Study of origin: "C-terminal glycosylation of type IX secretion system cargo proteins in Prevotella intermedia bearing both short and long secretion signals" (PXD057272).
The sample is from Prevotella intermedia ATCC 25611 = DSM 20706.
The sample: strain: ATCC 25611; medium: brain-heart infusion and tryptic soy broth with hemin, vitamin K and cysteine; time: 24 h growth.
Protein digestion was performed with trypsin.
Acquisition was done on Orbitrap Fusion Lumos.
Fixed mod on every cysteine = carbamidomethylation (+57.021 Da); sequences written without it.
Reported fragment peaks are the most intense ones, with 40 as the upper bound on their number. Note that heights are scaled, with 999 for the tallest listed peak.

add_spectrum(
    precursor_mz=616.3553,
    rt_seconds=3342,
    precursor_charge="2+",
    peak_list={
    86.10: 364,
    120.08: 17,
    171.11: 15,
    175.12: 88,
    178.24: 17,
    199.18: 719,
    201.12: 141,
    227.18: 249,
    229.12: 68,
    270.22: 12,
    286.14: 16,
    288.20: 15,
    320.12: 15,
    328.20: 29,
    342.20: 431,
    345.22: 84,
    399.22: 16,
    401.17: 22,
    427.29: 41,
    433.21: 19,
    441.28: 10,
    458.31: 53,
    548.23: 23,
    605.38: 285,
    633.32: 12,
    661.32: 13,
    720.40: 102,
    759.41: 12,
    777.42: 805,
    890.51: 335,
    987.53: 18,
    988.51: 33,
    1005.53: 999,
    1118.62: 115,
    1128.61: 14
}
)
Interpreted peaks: 86.10 [imm. L/I]; 120.08 [imm. F]; 171.11 [internal IG]; 175.12 [y1]; 199.18 [a2]; 201.12 [internal LD-CO]; 227.18 [b2]; 229.12 [internal LD]; 286.14 [internal DIG]; 288.20 [y2]; 320.12 [internal GDF]; 328.20 [y3-NH3]; 342.20 [b3]; 345.22 [y3]; 399.22 [internal LDIG]; 401.17 [internal DIGD]; 433.21 [internal IGDF]; 441.28 [y4-NH3]; 458.31 [y4]; 605.38 [y5]; 720.40 [y6]; 759.41 [y7-H2O]; 777.42 [y7]; 890.51 [y8]; 987.53 [y9-H2O]; 988.51 [y9-NH3]; 1005.53 [y9]; 1118.62 [y10]
Putative IDs:
1. LLDIGDFIGIR, confident, 99%
Modifications: none | Molecular formula: C57H94N14O16 | Calculated monoisotopic mass: 1230.6972 Da | Error: -1.0 ppm | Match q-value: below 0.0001 | Source protein: Lysine--tRNA ligase (lysS, A0A2D3L5L2) | Neutral mass: 1230.696 Da | Order taken from the database: none